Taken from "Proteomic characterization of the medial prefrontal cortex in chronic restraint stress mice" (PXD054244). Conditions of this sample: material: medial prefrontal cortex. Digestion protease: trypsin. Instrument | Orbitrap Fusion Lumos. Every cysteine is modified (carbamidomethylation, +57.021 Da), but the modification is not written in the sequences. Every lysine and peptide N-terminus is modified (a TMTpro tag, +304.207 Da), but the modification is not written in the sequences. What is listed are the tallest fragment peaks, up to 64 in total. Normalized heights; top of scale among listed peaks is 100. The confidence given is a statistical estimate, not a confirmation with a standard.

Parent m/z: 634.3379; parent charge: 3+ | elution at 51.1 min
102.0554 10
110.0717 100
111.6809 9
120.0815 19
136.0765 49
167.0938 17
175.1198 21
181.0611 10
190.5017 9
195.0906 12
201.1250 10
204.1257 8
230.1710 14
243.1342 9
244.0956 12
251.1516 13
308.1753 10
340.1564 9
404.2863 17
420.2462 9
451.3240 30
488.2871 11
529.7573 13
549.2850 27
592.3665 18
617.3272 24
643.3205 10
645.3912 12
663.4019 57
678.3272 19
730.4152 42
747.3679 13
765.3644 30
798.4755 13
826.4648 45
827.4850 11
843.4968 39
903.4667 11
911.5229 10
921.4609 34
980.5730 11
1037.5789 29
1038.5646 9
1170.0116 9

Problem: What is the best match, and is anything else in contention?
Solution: {"DEESVGHLLEEALR": "99%"}

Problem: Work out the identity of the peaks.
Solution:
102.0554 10 E immonium
110.0717 100 H immonium
111.6809 9 ?
120.0815 19 ?
136.0765 49 ?
167.0938 17 internal-GH-CO
175.1198 21 y1
181.0611 10 ?
190.5017 9 ?
195.0906 12 internal-GH
201.1250 10 ?
204.1257 8 ?
230.1710 14 ?
243.1342 9 internal-LE
244.0956 12 ?
251.1516 13 internal-HL
308.1753 10 internal-GHL
340.1564 9 ?
404.2863 17 ?
420.2462 9 b1
451.3240 30 ?
488.2871 11 y4
529.7573 13 b7²⁺
549.2850 27 b2
592.3665 18 ?
617.3272 24 y5
643.3205 10 ?
645.3912 12 ?
663.4019 57 ?
678.3272 19 b3
730.4152 42 y6
747.3679 13 ?
765.3644 30 b4
798.4755 13 ?
826.4648 45 y7-NH3
827.4850 11 ?
843.4968 39 y7
903.4667 11 ?
911.5229 10 ?
921.4609 34 b6
980.5730 11 ?
1037.5789 29 y9
1038.5646 9 ?
1170.0116 9 ?

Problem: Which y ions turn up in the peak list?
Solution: y1, y4, y5, y6, y7 and y9.

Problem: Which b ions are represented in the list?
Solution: b1, b2, b3, b4, b6 and b7.

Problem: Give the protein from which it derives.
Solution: D-ribitol-5-phosphate cytidylyltransferase (Crppa, Q5RJG7), residues 291 to 304.

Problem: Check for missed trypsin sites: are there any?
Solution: No missed sites.